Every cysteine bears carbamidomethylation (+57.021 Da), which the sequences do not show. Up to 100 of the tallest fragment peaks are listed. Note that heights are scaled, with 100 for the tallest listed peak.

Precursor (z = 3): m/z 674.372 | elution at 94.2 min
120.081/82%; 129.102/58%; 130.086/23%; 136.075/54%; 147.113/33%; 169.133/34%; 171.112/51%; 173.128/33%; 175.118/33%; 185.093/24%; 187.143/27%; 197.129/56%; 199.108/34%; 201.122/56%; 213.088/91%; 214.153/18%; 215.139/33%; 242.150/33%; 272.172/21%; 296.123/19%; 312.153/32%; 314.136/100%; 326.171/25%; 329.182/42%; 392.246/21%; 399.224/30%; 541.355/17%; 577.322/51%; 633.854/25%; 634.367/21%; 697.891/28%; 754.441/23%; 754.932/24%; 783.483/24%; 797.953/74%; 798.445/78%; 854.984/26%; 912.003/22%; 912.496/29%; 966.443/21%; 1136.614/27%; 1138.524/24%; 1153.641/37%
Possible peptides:
  TPDISIQLPSADLELRPR (prob. 0.99)
Modified residues: none; Chemical formula: C88H149N25O29; Calculated mass: 2020.0953 Da; Explained intensity: 42%; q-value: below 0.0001; Species: Rattus norvegicus
Fragment matches: 175.118 = y1; 272.172 = y2; 541.355 = y4; 783.483 = y6; 392.246 = y6++; 1153.641 = y10; 577.322 = y10++; 633.854 = y11++; 697.891 = y12++; 754.441 = y13++; 797.953 = y14++; 912.003 = y16++; 199.108 = b2; 314.136 = b3; 1136.614 = y10-NH3; 296.123 = b3-H2O; 171.112 = a2; 326.171 = int PDI; 329.182 = int SIQ

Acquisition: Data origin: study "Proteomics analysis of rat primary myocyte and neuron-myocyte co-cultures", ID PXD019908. The sample comes from Rattus norvegicus. Digestion: trypsin. These spectra were measured on Q Exactive.